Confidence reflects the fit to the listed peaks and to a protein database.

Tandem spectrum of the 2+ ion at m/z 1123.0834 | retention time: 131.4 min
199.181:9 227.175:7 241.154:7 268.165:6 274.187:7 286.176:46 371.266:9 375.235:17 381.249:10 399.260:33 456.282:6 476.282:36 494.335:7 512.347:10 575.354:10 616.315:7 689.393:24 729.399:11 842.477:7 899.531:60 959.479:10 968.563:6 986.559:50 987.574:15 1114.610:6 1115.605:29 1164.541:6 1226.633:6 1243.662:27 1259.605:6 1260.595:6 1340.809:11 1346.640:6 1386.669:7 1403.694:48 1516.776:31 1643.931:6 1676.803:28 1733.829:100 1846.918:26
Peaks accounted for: y2+ (274.187), y3+ (375.235), y4+ (476.282), y5+ (575.354), y6+ (689.393), y8+ (899.531), y9+ (986.559), y10+ (1115.605), y11+ (1243.662), y12+ (1403.694), y13+ (1516.776), y14+ (1676.803), y15+ (1733.829), y16+ (1846.918), b3+ (286.176), b4+ (399.260), b5+ (512.347), b7+ (729.399), b8+ (842.477), b11+ (1259.605), b12+ (1346.640), y11-NH3+ (1226.633), y12-NH3+ (1386.669), b3-H2O+ (268.165), b4-H2O+ (381.249), b5-H2O+ (494.335), a4+ (371.266), internal-LL-CO (199.181), internal-LL (227.175)
Leading candidate: TALLLGC[+57.0215]LC[+57.0215]QESPINVTTVR
P(correct): 0.99
Mods: carbamidomethylation on C7 and carbamidomethylation on C9
Monoisotopic mass: 2244.1606 Da
Bond coverage: 15 of 19
Protein match: Wings apart-like protein homolog (WAPL, Q7Z5K2)
Location: 1125-1144
Protein's organism: Homo sapiens
Neutral mass: 2244.152 Da
Residues whose order the peaks leave open: T1-L3, P13-I14, V19-R20

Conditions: Sample species: Homo sapiens. Experimental condition: run type: fraction series; material: cell lysate tryptic digest; method: 2D SCX-RP UHPLC-MS/MS, long gradients; fraction: SCX 20 mM salt step. Tandem mass spectra were obtained by HCD.